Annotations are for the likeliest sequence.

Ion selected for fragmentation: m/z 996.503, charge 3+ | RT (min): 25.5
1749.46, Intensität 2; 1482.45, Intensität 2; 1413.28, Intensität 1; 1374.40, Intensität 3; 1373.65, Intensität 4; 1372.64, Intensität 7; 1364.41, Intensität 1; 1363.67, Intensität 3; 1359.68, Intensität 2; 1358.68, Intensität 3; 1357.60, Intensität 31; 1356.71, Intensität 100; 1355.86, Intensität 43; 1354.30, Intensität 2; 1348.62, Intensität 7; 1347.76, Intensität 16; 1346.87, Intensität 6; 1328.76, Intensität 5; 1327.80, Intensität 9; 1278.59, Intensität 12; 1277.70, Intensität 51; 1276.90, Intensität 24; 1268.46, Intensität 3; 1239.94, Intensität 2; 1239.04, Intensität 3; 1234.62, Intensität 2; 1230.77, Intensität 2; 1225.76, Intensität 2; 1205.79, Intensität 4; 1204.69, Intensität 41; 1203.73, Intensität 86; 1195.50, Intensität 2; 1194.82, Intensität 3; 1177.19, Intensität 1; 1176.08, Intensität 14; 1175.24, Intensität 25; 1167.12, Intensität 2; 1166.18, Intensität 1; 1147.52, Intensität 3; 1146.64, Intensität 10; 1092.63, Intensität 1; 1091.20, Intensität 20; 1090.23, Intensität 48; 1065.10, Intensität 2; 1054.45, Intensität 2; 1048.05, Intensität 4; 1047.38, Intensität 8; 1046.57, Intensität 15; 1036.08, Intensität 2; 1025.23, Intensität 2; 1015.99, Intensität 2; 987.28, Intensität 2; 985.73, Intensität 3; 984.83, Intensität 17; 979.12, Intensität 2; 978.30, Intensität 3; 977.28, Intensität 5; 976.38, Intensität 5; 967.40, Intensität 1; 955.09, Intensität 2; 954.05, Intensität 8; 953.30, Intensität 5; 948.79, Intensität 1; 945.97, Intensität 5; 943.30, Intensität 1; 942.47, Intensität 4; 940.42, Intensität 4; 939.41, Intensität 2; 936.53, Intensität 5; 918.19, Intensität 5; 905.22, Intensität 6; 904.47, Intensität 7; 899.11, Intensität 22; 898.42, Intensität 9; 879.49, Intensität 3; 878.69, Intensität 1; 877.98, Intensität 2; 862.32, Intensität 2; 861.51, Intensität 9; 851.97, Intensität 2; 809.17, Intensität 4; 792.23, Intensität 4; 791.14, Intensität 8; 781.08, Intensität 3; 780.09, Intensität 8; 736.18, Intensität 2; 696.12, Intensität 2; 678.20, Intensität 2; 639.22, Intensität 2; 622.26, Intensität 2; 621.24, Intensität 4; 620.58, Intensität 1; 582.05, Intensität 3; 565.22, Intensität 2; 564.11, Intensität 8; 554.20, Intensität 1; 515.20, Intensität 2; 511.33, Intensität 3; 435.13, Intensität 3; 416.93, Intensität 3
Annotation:
y23^2	1203.73
y20^2	1090.23
y26^2	1355.86
b22^2 or y22^2	1175.24
y24^2	1276.90
y19^2	1046.57
y21^2	1146.64
y15^2	861.51
y25^2	1327.80
y14^2	780.09
b26^2	1372.64
y16^2	918.19
b23^2	1239.04
b4	435.13
y5	511.33
b19^2	1025.23
y9	939.41
y10	1054.45
Peptide candidates: {"YIGTFGGLSVSALYSFNRDGNEQPGLPK": "99%"}
PTMs: none
Formula: C135H203N35O42
Theoretical neutral mass: 2986.4825 Da
Backbone bonds with an ion: 14 of 27
Order not shown by the fragments: Y1-I2, V10-A12, S15-R18, G20-Q23, P24-L26, P27-K28

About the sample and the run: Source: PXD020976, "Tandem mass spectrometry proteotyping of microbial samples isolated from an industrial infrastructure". Cleaved with trypsin. The peptides were measured on LTQ Orbitrap. Fragment m/z values are accurate only to about 0.5.